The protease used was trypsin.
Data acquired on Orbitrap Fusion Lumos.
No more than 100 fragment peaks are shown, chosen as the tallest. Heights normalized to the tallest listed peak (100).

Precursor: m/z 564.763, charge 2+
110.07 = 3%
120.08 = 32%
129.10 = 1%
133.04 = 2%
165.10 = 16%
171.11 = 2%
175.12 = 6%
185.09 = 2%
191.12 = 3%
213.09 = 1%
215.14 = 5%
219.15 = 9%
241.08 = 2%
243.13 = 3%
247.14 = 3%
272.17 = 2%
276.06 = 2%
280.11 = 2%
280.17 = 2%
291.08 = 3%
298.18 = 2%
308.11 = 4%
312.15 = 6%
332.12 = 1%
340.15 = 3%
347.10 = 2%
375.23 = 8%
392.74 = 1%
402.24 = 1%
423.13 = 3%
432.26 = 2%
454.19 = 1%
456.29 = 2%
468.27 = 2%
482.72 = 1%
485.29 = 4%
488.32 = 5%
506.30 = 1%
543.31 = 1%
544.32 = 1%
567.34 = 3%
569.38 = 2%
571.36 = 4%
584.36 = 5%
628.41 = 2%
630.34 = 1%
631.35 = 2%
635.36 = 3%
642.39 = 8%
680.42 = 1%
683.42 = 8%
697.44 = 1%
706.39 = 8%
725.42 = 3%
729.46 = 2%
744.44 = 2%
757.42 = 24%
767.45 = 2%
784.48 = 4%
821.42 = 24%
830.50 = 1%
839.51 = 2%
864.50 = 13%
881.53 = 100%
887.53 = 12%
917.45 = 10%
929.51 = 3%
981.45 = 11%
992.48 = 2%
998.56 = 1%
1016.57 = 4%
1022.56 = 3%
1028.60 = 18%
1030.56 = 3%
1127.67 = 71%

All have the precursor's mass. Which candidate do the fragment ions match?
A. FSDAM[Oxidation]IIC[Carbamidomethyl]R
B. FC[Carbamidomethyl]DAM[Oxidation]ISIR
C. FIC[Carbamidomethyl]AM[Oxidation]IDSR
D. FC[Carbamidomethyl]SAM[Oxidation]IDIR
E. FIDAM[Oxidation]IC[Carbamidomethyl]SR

Option B, FC[Carbamidomethyl]DAM[Oxidation]ISIR. Series b and y, matched ions: 2 for A, 9 for B, 2 for C, 4 for D and 2 for E.

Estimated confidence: confident
Ion assignments: 175.12: y(1), 375.23: y(3), 488.32: y(4), 635.36: y(5), 706.39: y(6), 821.42: y(7), 981.45: y(8), 308.11: b(2), 423.13: b(3), 571.36: y(5)-CH4SO, 642.39: y(6)-CH4SO, 757.42: y(7)-CH4SO, 917.45: y(8)-CH4SO, 482.72: y(8)-NH3^2+, 280.11: a(2), 347.10: int(C[Carbamidomethyl]DA), 120.08: F immonium, 133.04: C(cam) immonium